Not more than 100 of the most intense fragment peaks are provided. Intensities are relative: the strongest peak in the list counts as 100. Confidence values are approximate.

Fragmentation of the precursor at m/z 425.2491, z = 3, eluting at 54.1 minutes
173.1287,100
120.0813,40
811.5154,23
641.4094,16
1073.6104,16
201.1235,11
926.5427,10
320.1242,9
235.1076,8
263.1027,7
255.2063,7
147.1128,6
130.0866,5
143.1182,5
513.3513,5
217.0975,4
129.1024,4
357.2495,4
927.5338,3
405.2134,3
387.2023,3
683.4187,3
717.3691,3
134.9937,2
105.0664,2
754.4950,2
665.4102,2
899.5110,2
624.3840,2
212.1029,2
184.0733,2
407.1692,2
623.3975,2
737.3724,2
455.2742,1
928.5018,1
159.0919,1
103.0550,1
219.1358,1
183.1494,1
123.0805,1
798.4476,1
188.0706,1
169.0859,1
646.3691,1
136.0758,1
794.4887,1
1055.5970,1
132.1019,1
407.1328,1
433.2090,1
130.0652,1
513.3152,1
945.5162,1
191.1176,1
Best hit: SIFDGIQRPLK, probability 0.99
Monoisotopic mass: 1272.7190 Da; Matched intensity: 80%; Precursor neutral mass: 1272.725 Da
Annotated peaks: 120.0813 imm F, 129.1024 y1-H2O, 130.0866 y1-NH3, 147.1128 y1, 173.1287 a2, 201.1235 b2, 235.1076 int. FD-CO, 263.1027 int. FD, 320.1242 int. FDG, 357.2495 y3, 433.2090 int. IFDG, 455.2742 int. GIQR, 513.3513 y4, 624.3840 y5-NH3, 641.4094 y5, 754.4950 y6, 794.4887 y7-NH3, 811.5154 y7, 926.5427 y8, 1055.5970 y9-H2O, 1073.6104 y9

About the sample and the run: The sample derives from Tenebrio molitor. Peptidomic survey of neuropeptides, neuropeptide-like peptides and protein hormones in the central nervous system of the mealworm beetle, combining transcriptome-based precursor prediction with mass spectrometry. This deposited run is a nanoLC-MS/MS analysis of a nervous tissue extract for peptide identification, without experimental groups. The spectra come from peptides that were not subjected to protease digestion. The peptides were measured on Q Exactive.